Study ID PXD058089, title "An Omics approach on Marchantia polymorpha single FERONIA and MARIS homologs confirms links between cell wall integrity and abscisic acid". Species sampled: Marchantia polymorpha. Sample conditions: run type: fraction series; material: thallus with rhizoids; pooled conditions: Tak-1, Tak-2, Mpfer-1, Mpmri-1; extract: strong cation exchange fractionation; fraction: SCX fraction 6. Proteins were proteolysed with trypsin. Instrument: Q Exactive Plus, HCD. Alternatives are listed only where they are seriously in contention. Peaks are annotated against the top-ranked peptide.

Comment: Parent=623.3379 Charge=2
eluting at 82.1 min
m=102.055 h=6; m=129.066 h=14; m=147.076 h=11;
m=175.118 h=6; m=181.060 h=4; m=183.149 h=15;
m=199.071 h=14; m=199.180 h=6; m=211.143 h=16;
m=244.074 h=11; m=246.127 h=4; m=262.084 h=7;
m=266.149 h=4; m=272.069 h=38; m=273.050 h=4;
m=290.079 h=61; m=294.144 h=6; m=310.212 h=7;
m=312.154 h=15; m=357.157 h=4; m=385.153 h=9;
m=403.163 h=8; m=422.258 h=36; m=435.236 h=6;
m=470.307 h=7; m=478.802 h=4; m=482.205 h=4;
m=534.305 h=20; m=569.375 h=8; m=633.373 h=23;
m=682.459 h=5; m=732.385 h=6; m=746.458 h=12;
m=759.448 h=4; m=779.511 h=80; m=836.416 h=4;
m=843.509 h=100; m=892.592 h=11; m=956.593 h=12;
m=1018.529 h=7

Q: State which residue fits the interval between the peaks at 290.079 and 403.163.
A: The separation is 113.084, consistent with leucine or isoleucine (L/I) at residue mass 113.084.

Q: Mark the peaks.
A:
175.118 → y1 +R
435.236 → y3 +M[Oxidation]L
534.305 → y4 +V
633.373 → y5 +V
746.458 → y6 +L
843.509 → y7 +P
422.258 → y7²⁺
956.593 → y8 +L
478.802 → y8²⁺
290.079 → b2 +EC[Carbamidomethyl]
403.163 → b3 +L
470.307 → y4-CH4SO
569.375 → y5-CH4SO
682.459 → y6-CH4SO
779.511 → y7-CH4SO
892.592 → y8-CH4SO
272.069 → b2-H2O
385.153 → b3-H2O
482.205 → b4-H2O
102.055 → a1
262.084 → a2
183.149 → internal LP-CO
211.143 → internal LP
310.212 → internal PLV

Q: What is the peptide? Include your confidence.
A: EC[Carbamidomethyl]LPLVVM[Oxidation]LR, confident, 99%

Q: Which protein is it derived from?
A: 40S ribosomal protein S4 (AXG93_2167s1280, A0A176W437), residues 40 to 49.

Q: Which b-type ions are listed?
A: b2 and b3.

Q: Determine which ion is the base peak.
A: The ion observed at m/z 843.509 is y7. It represents the last 7 residues (PLVVMLR), charge 1+.

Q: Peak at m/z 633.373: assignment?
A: The peak at m/z 633.373 belongs to y5, i.e. the last 5 residues (VVMLR), charge 1+.